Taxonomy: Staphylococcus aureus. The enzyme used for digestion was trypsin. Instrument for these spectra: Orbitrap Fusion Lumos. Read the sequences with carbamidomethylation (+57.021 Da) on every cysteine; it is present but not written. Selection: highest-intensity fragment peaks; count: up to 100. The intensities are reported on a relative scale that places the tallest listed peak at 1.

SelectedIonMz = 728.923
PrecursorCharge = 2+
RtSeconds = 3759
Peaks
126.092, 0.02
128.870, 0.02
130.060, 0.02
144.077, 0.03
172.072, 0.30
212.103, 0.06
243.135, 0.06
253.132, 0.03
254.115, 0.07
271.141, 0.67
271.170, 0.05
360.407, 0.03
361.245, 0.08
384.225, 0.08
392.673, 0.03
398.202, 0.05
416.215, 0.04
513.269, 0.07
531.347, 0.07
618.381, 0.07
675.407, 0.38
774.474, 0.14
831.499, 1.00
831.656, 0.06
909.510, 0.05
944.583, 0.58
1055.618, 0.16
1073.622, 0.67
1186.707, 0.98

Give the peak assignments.
imm K(ac)-NH3 (126.09), a2 (144.08), b2 (172.07), internal-IE (243.14), b3-H2O (253.13), b3-NH3 (254.12), b3 (271.14), y3 (361.25), b4 (384.23), internal-GSK[Acetyl]T (416.22), b5 (513.27), y4 (531.35), y5 (618.38), y6 (675.41), y7 (774.47), y8 (831.50), y9 (944.58), y10-H2O (1055.62), y10 (1073.62), y11 (1186.71)

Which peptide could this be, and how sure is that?
NGVIELGVGSK[Acetyl]TIK
Match confidence: 0.90

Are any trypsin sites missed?
Missed sites: 0.

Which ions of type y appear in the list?
y3, y4, y5, y6, y7, y8, y9, y10 and y11.

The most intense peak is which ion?
The peak at m/z 831.499 belongs to y8, i.e. the last 8 residues (GVGSKTIK), charge 1+.

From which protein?
Large ribosomal subunit protein bL25 (rplY, Q99WA2), residues 58 to 71.